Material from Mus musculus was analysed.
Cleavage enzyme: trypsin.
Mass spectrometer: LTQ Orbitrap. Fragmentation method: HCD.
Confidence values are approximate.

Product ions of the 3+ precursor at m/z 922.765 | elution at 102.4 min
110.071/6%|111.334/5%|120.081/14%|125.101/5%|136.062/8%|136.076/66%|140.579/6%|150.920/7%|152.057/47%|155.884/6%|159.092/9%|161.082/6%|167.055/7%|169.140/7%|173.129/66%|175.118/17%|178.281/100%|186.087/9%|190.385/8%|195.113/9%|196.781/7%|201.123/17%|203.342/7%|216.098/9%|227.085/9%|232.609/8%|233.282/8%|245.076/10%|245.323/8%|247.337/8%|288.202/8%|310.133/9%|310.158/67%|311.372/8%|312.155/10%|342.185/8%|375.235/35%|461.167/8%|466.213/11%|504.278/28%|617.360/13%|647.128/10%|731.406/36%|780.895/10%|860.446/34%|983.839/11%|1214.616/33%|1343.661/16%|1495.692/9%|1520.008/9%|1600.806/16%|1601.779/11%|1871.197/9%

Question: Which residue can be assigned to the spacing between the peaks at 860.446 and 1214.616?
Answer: Measured gap 354.170 versus residue mass 354.173: a match to lysine (K) with biotinylation.

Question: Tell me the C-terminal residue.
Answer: Residue: arginine (R).

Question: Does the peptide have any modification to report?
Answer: Yes - biotinylation on K15.

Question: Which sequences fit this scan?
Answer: SLEDESQETFGSLEK(bio)ENLESLR (highly likely)

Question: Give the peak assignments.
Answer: y(1) (175.12) | y(2) (288.20) | y(3) (375.24) | y(4) (504.28) | y(5) (617.36) | y(6) (731.41) | y(7) (860.45) | y(8) (1214.62) | y(9) (1343.66) | y(12) (1600.81) | b(2) (201.12) | b(3)-H2O (312.16) | a(2) (173.13) | immonium F (120.08)

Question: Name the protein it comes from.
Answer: Nestin (Nes, Q6P5H2), residues 1010 to 1031.